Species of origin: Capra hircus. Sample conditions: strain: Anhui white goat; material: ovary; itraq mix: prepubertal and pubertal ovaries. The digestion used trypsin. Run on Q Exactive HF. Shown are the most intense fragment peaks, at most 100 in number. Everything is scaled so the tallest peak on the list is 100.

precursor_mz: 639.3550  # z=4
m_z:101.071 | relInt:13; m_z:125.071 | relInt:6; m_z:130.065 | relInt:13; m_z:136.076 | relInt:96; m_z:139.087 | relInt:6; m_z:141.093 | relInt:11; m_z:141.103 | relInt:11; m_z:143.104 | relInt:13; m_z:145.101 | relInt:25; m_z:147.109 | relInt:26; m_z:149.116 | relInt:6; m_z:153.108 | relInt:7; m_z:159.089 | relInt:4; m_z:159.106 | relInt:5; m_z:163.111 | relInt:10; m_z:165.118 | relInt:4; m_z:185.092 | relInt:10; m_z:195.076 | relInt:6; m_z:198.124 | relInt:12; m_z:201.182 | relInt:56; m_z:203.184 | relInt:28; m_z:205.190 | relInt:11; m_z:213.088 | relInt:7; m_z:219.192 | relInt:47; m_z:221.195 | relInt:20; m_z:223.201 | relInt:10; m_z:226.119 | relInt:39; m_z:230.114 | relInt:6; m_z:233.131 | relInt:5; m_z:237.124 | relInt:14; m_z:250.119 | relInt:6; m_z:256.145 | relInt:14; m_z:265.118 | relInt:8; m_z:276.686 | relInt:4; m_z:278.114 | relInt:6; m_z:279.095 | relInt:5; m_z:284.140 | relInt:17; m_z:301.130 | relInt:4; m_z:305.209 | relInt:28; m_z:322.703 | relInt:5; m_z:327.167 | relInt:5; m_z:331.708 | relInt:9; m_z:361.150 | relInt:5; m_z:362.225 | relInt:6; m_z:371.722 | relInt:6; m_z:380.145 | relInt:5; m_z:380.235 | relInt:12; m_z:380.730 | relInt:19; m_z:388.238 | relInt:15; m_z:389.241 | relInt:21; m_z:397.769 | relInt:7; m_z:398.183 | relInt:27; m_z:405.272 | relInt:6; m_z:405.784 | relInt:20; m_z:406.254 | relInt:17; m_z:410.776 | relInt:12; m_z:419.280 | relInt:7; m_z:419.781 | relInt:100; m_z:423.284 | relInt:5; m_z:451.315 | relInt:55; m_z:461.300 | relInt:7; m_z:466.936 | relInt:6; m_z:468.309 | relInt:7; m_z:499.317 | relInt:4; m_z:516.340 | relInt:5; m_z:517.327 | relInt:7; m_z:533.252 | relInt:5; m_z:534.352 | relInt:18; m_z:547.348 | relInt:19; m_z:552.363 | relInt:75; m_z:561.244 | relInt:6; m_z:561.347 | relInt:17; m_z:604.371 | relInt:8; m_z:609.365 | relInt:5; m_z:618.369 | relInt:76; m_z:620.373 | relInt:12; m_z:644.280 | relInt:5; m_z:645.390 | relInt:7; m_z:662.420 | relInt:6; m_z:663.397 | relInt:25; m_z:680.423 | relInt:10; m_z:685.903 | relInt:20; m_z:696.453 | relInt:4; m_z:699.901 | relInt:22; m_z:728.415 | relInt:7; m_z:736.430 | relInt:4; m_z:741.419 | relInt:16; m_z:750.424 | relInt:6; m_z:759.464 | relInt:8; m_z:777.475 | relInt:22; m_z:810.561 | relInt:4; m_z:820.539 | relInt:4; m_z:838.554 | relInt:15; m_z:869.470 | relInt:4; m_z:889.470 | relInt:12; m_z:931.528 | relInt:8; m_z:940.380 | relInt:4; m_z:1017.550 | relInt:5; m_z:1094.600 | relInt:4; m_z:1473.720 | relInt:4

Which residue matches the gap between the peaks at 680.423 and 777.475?
Measured gap 97.052 versus residue mass 97.053: a match to proline (P).

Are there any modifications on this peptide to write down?
Yes: an iTRAQ 8-plex tag on the N-terminus, an iTRAQ 8-plex tag on K2 and an iTRAQ 8-plex tag on K13.

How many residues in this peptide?
The peptide has 13 residues.

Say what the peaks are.
101.07 = imm Q | 136.08 = imm Y | 159.09 = imm W | 185.09 = int DP-CO | 198.12 = int PQ-CO | 213.09 = int DP | 226.12 = int PQ | 230.11 = int QT | 237.12 = int YT-CO | 250.12 = int NY-CO | 256.15 = int PW-CO | 265.12 = int YT | 276.69 = y_2 2+ | 278.11 = int NY | 279.10 = int YD | 284.14 = int PW | 301.13 = int WN | 305.21 = tag ion | 327.17 = int PQT | 331.71 = y_3-H2O 2+ | 380.15 = int TYD | 380.24 = y_4-H2O 2+ | 380.73 = y_4-NH3 2+ | 389.24 = y_4 2+ | 398.18 = int PWN | 406.25 = b_1 | 410.78 = b_2-H2O 2+ | 419.78 = b_2 2+ | 451.32 = y_1 | 468.31 = b_3 2+ | 534.35 = y_2-H2O | 552.36 = y_2 | 561.24 = int PWNY | 561.35 = b_4 2+ | 609.37 = b_5-H2O 2+ | 618.37 = b_5 2+ | 663.40 = y_3-NH3 | 680.42 = y_3 | 699.90 = b_6 2+ | 741.42 = b_7-H2O 2+ | 750.42 = b_7 2+ | 759.46 = y_4-H2O | 777.48 = y_4 | 810.56 = a_2 | 820.54 = b_2-H2O | 838.55 = b_2 | 889.47 = b_9 2+

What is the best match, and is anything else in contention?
{"[+304.2054]-TK[+304.2054]PWNYTYDPQTK[+304.2054]": 0.99}